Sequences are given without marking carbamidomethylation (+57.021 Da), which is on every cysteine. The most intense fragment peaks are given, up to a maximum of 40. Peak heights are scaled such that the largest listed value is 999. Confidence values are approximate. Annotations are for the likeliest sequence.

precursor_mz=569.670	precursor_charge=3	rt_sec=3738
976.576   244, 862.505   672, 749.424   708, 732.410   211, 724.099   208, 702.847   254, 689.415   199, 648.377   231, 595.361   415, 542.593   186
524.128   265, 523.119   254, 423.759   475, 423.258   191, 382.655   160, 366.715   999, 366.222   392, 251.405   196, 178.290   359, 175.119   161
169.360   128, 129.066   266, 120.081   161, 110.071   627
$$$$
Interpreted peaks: 110.071 -> imm(H); 175.119 -> y1; 366.715 -> b6(2+); 423.258 -> b7(2+); 595.361 -> b5; 648.377 -> y6; 749.424 -> y7; 862.505 -> y8
Best match: RIQ(+0.98)PVHILTSVSSLR
Estimated confidence: 0.85
Runners-up: none close
Modifications: deamidation on Q3
Chemical formula: C75H131N23O22
Theoretical neutral mass: 1705.9839 Da
Share of listed intensity explained: 50%
Protein match: Histone-lysine N-methyltransferase EZH2 (EZH2, Q15910)
Residues: 64-78
Observed mass: 1705.988 Da
Order taken from the database: R1-V5, S10-L14

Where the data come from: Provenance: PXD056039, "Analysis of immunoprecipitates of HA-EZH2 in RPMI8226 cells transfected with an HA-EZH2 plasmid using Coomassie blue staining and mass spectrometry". Sample organism: Homo sapiens. Anti-HA immunoprecipitation from HA-EZH2-transfected RPMI8226 cells; SDS-PAGE, Coomassie-stained bands excised, reduced/alkylated, trypsin digested; nano-LC-MS/MS on LTQ Orbitrap with 1100 HPLC. Sample conditions: strain: RPMI8226; material: myeloma cell line immunoprecipitate; genotype: transfected with HA-EZH2 plasmid; treatment: anti-HA immunoprecipitation (bait HA-EZH2); extract: anti-HA immunoprecipitate, SDS-PAGE gel band, trypsin digest. The protein sample was treated with trypsin for digestion. Recorded with HCD fragmentation (instrument: LTQ Orbitrap).